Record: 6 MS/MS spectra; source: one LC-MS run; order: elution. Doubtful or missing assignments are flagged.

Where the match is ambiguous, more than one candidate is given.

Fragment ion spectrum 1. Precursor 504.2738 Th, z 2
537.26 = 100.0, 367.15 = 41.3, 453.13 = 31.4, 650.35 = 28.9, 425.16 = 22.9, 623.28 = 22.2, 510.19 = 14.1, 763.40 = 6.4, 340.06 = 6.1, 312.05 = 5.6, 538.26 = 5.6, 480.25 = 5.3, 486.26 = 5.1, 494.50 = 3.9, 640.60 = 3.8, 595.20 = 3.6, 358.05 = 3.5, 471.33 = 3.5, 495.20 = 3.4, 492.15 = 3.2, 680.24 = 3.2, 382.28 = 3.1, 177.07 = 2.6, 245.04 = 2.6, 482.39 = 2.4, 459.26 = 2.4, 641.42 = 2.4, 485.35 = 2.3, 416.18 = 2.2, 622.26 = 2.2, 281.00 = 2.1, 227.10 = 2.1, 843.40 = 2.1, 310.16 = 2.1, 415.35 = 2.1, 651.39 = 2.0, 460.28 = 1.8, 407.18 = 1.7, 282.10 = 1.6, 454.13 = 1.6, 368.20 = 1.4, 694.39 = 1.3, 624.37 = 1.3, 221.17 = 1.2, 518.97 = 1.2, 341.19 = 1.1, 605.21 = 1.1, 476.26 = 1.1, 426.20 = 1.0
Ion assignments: 310.16 -> y2 +YK, 367.15 -> y3 +G, 480.25 -> y4 +L, 537.26 -> y5 +G, 650.35 -> y6 +I, 763.40 -> y7 +I, 382.28 -> y7 2+, 245.04 -> b2 +Q(+0.98)D, 358.05 -> b3 +I, 471.33 -> b4 +I, 227.10 -> b2-H2O, 340.06 -> b3-H2O, 453.13 -> b4-H2O, 510.19 -> b5-H2O, 623.28 -> b6-H2O, 680.24 -> b7-H2O, 843.40 -> b8-H2O, 495.20 -> precursor-H2O 2+, 368.20 -> y3 13C, 538.26 -> y5 13C, 651.39 -> y6 13C
Matches:
1) Q(+0.98)DIIGLGYK [99%]
PTMs: deamidation on Q1
Calculated mass: 1006.5335 Da

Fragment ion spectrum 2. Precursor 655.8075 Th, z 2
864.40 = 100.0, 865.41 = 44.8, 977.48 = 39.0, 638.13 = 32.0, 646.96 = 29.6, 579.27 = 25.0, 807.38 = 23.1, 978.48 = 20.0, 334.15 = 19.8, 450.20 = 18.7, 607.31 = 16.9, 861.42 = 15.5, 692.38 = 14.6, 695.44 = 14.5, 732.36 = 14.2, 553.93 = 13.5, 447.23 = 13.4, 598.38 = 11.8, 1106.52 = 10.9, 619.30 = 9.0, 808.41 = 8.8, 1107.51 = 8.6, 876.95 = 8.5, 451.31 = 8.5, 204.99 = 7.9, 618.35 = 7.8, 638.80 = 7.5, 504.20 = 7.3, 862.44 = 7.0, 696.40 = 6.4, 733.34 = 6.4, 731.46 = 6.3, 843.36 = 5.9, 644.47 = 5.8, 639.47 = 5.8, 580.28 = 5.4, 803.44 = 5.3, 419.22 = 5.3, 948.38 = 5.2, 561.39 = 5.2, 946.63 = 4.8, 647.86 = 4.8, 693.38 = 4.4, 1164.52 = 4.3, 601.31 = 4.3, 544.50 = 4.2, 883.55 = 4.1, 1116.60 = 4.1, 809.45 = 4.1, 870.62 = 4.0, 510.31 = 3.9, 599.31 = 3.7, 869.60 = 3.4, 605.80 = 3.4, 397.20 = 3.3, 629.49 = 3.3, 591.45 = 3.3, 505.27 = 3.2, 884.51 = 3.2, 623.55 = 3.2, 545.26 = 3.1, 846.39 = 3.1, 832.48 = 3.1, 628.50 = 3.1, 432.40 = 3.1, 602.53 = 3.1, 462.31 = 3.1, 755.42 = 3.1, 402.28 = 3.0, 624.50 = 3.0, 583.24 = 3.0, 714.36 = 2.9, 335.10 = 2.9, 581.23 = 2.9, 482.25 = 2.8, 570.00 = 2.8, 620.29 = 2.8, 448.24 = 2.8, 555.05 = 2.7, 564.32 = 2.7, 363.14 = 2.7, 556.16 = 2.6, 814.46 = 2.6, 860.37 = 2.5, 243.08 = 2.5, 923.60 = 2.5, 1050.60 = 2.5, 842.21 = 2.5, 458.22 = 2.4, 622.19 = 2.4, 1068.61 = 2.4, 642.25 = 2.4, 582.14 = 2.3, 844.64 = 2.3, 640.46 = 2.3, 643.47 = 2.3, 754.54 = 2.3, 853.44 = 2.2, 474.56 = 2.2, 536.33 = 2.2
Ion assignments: 363.14 -> y3 +TDK, 607.31 -> y5 +EN(+0.98), 807.38 -> y7 +SI, 864.40 -> y8 +G, 977.48 -> y9 +L, 1106.52 -> y10 +E, 553.93 -> y10 2+, 334.15 -> b3 +GFE, 447.23 -> b4 +L, 504.20 -> b5 +G, 948.38 -> b9, 1164.52 -> b11 +TD, 846.39 -> y8-H2O, 419.22 -> a4, 646.96 -> precursor-H2O 2+, 448.24 -> b4 13C, 505.27 -> b5 13C, 808.41 -> y7 13C, 865.41 -> y8 13C, 978.48 -> y9 13C, 1107.51 -> y10 13C
Matches:
1) GFELGSIEN(+0.98)TDK [98%]
PTMs: deamidation on N9
Calculated mass: 1309.6038 Da

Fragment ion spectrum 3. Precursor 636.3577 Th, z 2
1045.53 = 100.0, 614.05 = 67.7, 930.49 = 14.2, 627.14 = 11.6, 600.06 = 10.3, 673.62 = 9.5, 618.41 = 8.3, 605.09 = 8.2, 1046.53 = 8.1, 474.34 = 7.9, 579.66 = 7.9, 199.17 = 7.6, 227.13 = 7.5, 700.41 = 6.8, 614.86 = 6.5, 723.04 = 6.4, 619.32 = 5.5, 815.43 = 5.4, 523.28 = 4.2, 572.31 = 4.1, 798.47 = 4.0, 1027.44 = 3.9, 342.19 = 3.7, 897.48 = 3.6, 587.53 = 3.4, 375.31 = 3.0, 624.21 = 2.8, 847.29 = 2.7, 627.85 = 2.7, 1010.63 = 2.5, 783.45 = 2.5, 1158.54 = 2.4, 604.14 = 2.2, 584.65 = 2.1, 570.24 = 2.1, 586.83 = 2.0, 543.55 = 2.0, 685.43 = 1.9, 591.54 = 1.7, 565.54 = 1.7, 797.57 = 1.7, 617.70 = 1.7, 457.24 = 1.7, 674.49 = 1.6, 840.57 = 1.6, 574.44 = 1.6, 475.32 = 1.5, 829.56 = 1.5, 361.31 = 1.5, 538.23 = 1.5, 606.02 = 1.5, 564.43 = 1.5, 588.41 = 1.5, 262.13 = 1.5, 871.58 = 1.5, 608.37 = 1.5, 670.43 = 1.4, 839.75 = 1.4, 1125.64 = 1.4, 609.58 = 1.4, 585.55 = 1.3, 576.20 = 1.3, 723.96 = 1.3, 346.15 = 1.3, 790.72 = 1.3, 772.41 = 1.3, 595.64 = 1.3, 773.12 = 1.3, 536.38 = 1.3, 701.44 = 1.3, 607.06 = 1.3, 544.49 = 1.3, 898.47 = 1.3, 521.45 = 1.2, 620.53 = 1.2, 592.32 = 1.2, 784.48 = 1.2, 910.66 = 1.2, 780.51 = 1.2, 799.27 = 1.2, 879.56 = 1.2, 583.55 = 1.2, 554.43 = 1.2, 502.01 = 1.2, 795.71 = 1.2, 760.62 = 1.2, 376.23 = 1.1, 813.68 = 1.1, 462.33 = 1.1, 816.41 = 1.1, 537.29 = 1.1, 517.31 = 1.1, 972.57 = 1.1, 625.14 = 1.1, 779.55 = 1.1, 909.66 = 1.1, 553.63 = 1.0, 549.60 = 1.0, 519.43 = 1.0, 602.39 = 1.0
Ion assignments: 375.31 -> y3 +LDK, 474.34 -> y4 +V, 700.41 -> y6 +LI, 815.43 -> y7 +D, 930.49 -> y8 +N(+0.98), 1045.53 -> y9 +D, 523.28 -> y9 2+, 1158.54 -> y10 +I, 227.13 -> b2 +LI, 342.19 -> b3 +D, 572.31 -> b5 +N(+0.98)D, 897.48 -> b8 +LIV, 1010.63 -> b9 +L, 570.24 -> y5-NH3, 1027.44 -> y9-H2O, 199.17 -> a2, 627.14 -> precursor-H2O 2+, 475.32 -> y4 13C, 701.44 -> y6 13C, 816.41 -> y7 13C, 898.47 -> b8 13C, 1046.53 -> y9 13C
Matches:
1) LIDN(+0.98)DLIVLDK [99%]
PTMs: deamidation on N4
Calculated mass: 1270.7020 Da

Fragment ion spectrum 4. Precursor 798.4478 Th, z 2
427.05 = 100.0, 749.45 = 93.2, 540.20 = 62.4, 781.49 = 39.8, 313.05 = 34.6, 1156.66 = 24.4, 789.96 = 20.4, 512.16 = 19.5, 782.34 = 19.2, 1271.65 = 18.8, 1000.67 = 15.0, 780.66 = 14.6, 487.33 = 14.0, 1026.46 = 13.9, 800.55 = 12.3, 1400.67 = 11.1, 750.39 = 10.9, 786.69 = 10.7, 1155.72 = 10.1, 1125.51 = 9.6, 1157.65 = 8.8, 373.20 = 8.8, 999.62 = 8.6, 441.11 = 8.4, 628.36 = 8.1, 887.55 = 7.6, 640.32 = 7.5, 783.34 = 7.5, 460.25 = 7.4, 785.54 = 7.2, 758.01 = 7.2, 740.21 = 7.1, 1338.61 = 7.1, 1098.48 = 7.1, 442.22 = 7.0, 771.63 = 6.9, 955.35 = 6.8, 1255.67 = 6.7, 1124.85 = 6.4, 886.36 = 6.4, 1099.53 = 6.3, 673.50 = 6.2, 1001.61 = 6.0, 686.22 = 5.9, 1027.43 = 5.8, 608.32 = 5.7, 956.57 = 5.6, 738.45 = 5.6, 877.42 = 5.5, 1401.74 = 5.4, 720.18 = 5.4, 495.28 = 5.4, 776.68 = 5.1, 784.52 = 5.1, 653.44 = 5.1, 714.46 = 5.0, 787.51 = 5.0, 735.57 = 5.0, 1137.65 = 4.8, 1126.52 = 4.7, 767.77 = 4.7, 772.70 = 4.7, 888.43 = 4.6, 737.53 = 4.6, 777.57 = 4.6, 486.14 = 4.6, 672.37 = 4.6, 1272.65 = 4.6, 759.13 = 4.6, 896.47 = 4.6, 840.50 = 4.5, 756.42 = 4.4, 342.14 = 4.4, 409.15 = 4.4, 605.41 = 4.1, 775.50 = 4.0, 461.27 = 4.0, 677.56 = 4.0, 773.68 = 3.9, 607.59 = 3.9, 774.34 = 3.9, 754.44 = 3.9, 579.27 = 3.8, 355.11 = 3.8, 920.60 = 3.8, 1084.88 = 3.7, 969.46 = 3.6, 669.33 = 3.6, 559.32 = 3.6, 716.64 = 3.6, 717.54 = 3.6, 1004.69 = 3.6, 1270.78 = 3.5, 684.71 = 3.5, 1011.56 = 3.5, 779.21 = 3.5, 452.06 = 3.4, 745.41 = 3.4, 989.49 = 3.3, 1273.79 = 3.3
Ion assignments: 373.20 -> y3 +PEK, 460.25 -> y4 +S, 559.32 -> y5 +V, 672.37 -> y6 +L, 785.54 -> y7 +I, 999.62 -> y9 +LT, 1155.72 -> y11 +GV, 1270.78 -> y12 +N(+0.98), 441.11 -> b4, 1137.65 -> y11-H2O, 579.27 -> b6-H2O
Matches:
1) VPEN(+0.98)GVLTILVSPEK [75%]

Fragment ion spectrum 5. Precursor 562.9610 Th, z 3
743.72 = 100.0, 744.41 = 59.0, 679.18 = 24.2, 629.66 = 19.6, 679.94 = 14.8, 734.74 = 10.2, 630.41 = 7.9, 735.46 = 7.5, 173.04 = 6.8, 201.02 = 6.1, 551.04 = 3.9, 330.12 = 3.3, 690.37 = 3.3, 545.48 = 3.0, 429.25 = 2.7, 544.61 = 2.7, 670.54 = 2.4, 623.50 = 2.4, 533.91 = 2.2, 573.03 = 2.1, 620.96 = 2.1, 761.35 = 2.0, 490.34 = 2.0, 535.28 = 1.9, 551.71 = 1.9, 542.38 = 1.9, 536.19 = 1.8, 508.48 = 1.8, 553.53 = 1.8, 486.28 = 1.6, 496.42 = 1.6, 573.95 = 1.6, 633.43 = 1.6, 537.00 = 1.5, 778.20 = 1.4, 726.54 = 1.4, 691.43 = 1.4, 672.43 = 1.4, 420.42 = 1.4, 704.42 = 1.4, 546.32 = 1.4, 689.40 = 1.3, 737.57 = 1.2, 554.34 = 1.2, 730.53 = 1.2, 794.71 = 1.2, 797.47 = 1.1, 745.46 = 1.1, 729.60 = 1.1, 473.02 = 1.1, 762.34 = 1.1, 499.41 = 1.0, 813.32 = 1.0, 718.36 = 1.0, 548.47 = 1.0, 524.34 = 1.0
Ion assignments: 690.37 -> y6, 761.35 -> y7 +A, 629.66 -> y12 2+, 679.18 -> y13 2+ +V, 743.72 -> y14 2+ +E, 201.02 -> b2 +SL, 330.12 -> b3 +E, 429.25 -> b4 +V, 620.96 -> y12-H2O 2+, 670.54 -> y13-H2O 2+, 734.74 -> y14-H2O 2+, 173.04 -> a2, 691.43 -> y6 13C, 762.34 -> y7 13C
Matches:
1) SLEVIEAALAGFN(+0.98)HSK [95%]
PTMs: deamidation on N13
Calculated mass: 1685.8625 Da

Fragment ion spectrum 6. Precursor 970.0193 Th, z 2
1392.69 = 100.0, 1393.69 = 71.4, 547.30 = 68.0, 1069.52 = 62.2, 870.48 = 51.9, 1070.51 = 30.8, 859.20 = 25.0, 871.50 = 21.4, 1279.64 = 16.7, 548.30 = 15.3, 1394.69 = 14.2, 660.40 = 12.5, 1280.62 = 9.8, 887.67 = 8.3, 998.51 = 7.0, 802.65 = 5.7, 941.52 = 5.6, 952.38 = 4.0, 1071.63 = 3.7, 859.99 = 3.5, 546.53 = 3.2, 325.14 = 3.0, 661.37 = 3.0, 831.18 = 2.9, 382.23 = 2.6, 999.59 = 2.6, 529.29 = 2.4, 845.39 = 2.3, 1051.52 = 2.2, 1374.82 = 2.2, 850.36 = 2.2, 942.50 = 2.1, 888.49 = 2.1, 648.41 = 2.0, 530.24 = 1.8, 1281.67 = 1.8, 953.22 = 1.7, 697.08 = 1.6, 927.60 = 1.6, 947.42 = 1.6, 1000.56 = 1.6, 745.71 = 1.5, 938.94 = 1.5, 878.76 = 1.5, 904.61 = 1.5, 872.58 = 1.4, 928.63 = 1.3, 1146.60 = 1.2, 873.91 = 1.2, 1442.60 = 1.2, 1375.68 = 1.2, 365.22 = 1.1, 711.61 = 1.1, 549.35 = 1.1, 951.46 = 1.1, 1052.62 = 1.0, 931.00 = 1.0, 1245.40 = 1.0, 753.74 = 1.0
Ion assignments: 547.30 -> y5, 660.40 -> y6 +I, 870.48 -> y8 +PI, 941.52 -> y9 +A, 998.51 -> b9, 1069.52 -> b10 +A, 1279.64 -> b12 +PI, 1392.69 -> b13 +I, 859.20 -> b16 2+ +PNL, 529.29 -> y5-H2O, 1051.52 -> b10-H2O, 1374.82 -> b13-H2O, 887.67 -> b17 2+ or y17-H2O 2+, 548.30 -> y5 13C, 661.37 -> y6 13C, 871.50 -> y8 13C, 942.50 -> y9 13C, 999.59 -> b9 13C, 1052.62 -> b10-H2O 13C, 1070.51 -> b10 13C, 1280.62 -> b12 13C, 1375.68 -> b13-H2O 13C, 1393.69 -> b13 13C
Matches:
1) FVDVIHTDAAPIIPNLGF [99%]
PTMs: none
Calculated mass: 1938.0251 Da

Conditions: The digest was prepared with trypsin. Instrument: LTQ Orbitrap Velos; fragmentation: CID. Fragments were measured at unit resolution, so match them within 0.5 m/z.